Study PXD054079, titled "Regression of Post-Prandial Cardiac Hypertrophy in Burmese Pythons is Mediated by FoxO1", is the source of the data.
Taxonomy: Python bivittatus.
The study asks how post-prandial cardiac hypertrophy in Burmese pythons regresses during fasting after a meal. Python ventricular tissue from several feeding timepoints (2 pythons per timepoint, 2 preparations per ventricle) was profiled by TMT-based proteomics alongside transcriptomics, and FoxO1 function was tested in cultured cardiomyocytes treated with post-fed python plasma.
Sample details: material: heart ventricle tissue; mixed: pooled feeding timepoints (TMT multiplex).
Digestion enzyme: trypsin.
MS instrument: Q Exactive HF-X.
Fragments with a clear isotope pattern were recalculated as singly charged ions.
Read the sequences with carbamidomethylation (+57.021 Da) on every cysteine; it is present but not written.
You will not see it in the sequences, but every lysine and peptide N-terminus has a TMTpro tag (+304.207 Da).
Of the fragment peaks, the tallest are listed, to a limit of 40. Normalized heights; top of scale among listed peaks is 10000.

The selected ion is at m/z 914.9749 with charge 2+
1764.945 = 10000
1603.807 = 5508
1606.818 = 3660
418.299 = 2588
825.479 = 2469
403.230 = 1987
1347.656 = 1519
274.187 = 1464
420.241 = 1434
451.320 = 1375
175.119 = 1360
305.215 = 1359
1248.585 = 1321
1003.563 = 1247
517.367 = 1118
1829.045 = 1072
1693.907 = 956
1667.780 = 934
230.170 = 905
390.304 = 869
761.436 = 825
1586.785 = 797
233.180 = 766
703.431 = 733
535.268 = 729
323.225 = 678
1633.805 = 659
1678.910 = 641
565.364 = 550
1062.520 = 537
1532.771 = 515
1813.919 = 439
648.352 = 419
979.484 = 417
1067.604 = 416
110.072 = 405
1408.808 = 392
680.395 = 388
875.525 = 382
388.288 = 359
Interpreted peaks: 175.119 is y1 +R, 274.187 is y2 +V, 403.230 is y3 +E, 979.484 is y8, 418.299 is b1 +L, 517.367 is b2 +V, 703.431 is b4 +GE, 1062.520 is y9-CH4SO, 1248.585 is y11-CH4SO, 1347.656 is y12-CH4SO, 390.304 is a1, 305.215 is cleaved tag
Possible sequences:
* LVGEM[Oxidation]NSLFDEVR, firm
PTMs: oxidation on M5 | Calculated mass: 1827.9361 Da | Bonds covered: 7 of 12 | Protein: Syntaxin-18 (STX18, A0A9F2R6E5) | Position in protein: 161-173 | Order not fixed by the main ion series: G3-E4, N6-D10